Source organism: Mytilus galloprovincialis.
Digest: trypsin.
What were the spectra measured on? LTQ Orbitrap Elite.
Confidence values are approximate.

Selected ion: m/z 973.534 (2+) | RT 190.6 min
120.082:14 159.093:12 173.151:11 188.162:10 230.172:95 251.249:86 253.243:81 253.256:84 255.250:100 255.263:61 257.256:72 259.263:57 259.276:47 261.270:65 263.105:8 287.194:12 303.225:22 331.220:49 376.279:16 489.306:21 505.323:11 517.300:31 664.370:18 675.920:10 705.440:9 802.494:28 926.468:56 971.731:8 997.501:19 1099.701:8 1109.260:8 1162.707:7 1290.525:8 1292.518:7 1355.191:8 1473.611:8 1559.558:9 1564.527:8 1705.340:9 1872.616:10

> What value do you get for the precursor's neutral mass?
Take the m/z, subtract 1.00728, multiply what remains by 2, and you get 1945.053 Da.

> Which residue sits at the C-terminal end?
K, that is, lysine.

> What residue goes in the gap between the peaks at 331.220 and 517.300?
The interval measures 186.080 and matches tryptophan (W), residue mass 186.079.

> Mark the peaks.
y1+ 376.279; y2+ 505.323; y4+ 705.440; y5+ 802.494; b1+ 331.220; b2+ 517.300; b3+ 664.370; b5+ 926.468; b6+ 997.501; a1+ 303.225; a2+ 489.306; immonium F 120.082; immonium W 159.093; intact tag 230.172

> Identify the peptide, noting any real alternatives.
(tmt)-TWFFDAFPSIEK(tmt)
Probability: 99%

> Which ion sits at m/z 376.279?
m/z 376.279 is assigned as y1+, that is, the last residue (K), charge 1+.

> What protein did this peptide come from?
Protein ABHD13 (MGAL_10B031249, A0A8B6H247), residues 208 to 219.